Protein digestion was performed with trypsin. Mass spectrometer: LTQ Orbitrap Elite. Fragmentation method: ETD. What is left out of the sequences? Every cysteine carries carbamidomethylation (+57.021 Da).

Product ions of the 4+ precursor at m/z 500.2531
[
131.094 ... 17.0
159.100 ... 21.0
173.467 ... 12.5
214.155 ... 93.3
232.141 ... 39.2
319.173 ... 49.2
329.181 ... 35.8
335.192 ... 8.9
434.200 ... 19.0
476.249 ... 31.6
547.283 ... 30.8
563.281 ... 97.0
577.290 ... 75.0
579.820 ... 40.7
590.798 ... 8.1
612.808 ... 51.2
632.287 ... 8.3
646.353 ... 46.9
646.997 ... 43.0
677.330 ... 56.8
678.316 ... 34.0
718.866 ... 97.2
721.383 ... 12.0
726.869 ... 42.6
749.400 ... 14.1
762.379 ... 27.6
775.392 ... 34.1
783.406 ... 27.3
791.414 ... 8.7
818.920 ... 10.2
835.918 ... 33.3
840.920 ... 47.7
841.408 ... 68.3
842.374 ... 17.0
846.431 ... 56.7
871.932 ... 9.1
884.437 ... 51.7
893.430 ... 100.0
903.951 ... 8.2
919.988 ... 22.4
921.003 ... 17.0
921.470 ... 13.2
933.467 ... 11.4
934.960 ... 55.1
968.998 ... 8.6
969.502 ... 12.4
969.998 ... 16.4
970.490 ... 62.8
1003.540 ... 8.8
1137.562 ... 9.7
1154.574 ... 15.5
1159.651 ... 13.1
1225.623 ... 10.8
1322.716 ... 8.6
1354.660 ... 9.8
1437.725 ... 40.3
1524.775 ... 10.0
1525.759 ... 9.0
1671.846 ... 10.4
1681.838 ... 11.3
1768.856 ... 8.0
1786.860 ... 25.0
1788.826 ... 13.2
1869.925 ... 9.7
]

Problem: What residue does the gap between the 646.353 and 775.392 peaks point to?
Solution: Taking the difference yields 129.039, in agreement with glutamate (E), residue mass 129.043.

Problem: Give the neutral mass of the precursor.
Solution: The m/z less the proton mass (1.00728), all multiplied by 4, is 1996.983 Da.

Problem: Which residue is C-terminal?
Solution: Lysine (K).

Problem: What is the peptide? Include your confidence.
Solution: VPDFSDYRRAEVLDSTK
How sure: 0.99

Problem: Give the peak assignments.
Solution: y3 = 335.192, y7 = 791.414, z1 = 131.094, z2 = 232.141, z3 = 319.173, z4 = 434.200, z5 = 547.283, z6 = 646.353, z7 = 775.392, z8 = 846.431, z10++ = 579.820, z12++ = 718.866, z13++ = 762.379, z14++ = 835.918, z15++ = 893.430, c2 = 214.155, c3 = 329.181, c4 = 476.249, c5 = 563.281, c9++ = 577.290, c10++ = 612.808, c11++ = 677.330, c12++ = 726.869, c13++ = 783.406, c14++ = 840.920, c15++ = 884.437, c16++ = 934.960, z9+H = 1003.540, z12+H = 1437.725, z15+H = 1786.860